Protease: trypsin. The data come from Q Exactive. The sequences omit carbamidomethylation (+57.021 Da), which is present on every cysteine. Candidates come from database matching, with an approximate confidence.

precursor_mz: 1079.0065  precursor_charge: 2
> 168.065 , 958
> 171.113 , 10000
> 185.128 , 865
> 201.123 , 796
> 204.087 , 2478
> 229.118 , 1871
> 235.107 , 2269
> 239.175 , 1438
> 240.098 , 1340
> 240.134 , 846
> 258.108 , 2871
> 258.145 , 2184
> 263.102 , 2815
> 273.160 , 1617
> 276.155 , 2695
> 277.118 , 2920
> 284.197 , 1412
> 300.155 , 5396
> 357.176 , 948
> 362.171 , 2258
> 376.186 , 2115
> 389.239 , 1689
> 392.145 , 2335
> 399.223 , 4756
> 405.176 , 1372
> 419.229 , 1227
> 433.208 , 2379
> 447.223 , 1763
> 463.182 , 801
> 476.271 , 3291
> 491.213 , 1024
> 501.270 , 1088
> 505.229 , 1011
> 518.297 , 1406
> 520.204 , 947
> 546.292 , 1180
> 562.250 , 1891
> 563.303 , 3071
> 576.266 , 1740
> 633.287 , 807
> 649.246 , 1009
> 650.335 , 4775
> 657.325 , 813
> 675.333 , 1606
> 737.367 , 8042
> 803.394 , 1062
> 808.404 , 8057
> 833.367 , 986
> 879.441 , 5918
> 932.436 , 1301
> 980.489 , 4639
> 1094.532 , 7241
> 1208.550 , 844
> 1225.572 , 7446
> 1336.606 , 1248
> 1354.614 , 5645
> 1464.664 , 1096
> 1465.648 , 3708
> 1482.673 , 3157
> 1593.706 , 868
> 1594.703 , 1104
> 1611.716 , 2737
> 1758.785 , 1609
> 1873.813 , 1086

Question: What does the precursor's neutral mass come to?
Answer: 2155.998 Da, from (m/z − 1.00728) × 2.

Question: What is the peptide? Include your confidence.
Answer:
1. VALDFEQEMNTAASSSSLEK [almost certain, 99%]

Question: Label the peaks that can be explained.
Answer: b_2 = 171.113 | int AL = 185.128 | int SL = 201.123 | int LD = 229.118 | int DF-28 = 235.107 | int EQ-18 = 240.098 | int EQ = 258.108 | y_2-18 = 258.145 | int DF = 263.102 | y_2 = 276.155 | int FE = 277.118 | b_3 = 284.197 | int ALD = 300.155 | int LDF = 376.186 | y_3 = 389.239 | int DFE = 392.145 | b_4 = 399.223 | int FEQ = 405.176 | int ALDF = 447.223 | y_4 = 476.271 | int LDFE = 505.229 | a_5 = 518.297 | int DFEQ = 520.204 | b_5 = 546.292 | y_5 = 563.303 | y_6 = 650.335 | b_6-18 = 657.325 | b_6 = 675.333 | y_7 = 737.367 | b_7 = 803.394 | y_8 = 808.404 | y_9 = 879.441 | b_8 = 932.436 | y_10 = 980.489 | y_11 = 1094.532 | y_12-17 = 1208.550 | y_12 = 1225.572 | y_13-18 = 1336.606 | y_13 = 1354.614 | y_14-18 = 1464.664 | y_14-17 = 1465.648 | y_14 = 1482.673 | y_15-18 = 1593.706 | b_15 = 1594.703 | y_15 = 1611.716 | y_16 = 1758.785 | y_17 = 1873.813

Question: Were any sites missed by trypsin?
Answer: The peptide contains none.